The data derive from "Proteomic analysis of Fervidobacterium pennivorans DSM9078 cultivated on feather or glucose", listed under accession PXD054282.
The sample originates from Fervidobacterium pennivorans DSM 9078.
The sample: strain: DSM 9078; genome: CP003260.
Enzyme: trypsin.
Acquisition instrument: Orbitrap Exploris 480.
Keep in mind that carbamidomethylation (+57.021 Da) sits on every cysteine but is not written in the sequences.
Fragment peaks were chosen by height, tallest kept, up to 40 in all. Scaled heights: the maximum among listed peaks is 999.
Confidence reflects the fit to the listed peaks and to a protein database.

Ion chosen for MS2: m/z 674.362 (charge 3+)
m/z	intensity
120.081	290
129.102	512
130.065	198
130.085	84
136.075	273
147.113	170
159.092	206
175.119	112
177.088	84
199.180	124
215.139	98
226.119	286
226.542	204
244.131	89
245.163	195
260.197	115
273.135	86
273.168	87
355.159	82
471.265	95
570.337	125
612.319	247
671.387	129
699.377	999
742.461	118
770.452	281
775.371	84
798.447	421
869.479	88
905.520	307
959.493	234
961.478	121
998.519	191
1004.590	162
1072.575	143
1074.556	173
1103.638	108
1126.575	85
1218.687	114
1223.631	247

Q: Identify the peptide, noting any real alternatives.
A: GRTGVVEVPQEEFFSVLK, 99%

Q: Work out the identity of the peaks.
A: 120.081 (Imm-F), 129.102 (y1-H2O), 130.085 (y1-NH3), 147.113 (y1), 215.139 (y4-NH3(2+)), 226.119 (int PQ), 260.197 (y2), 355.159 (int PQE), 471.265 (b5), 570.337 (b6), 612.319 (y10(2+)), 671.387 (a7), 699.377 (b7), 770.452 (a8), 798.447 (b8), 869.479 (y7), 998.519 (y8), 1126.575 (y9), 1223.631 (y10)

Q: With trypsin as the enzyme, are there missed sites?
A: 1, after R2.

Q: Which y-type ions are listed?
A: y1, y2, y7, y8, y9 and y10.

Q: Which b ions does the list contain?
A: b5, b6, b7 and b8.